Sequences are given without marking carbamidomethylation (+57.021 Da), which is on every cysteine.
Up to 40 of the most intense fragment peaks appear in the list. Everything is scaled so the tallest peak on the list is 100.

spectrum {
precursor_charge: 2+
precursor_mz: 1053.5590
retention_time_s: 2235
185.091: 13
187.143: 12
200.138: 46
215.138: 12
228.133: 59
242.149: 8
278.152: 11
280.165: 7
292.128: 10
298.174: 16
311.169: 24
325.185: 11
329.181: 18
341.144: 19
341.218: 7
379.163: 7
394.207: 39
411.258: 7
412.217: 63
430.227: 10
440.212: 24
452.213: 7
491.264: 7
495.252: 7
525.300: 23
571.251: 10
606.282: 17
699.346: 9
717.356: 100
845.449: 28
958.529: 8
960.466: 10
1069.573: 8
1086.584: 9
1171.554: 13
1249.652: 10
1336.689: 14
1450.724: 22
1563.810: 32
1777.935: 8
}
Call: NLTTILNSYQLKPENVMK
Estimated confidence: confident
Mods: none | Elemental formula: C93H156N24O29S | Protein: Endoribonuclease L-PSP (Fjoh_2176, A5FHW3) | Protein's organism: Flavobacterium johnsoniae | Order taken from the database: N1-L2, P13-E14, N15-V16, M17-K18
Matched peaks: [(717.356, "y6"), (412.217, "b4-H2O"), (228.133, "b2"), (200.138, "a2"), (1563.810, "y13"), (845.449, "y7"), (311.169, "b3-H2O"), (440.212, "internal PENV"), (525.300, "b5-H2O"), (1450.724, "y12"), (341.144, "internal PEN"), (329.181, "b3"), (1336.689, "y11"), (187.143, "internal LT-CO"), (215.138, "internal LT"), (278.152, "y2"), (430.227, "b4"), (571.251, "internal PENVM"), (1249.652, "y10"), (292.128, "internal YQ"), (699.346, "y6-H2O"), (1086.584, "y9"), (958.529, "y8"), (1777.935, "y15"), (242.149, "internal QL"), (1069.573, "y9-NH3"), (491.264, "y4"), (341.218, "internal ILN")]

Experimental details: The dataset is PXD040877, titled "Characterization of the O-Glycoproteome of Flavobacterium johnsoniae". Source species: Flavobacterium johnsoniae UW101. Experimental condition: strain: UW101; material: soluble fraction; extract: SDS-PAGE gel bands, trypsin digest. Proteolytic enzyme: trypsin. Instrument used: Orbitrap Fusion Lumos.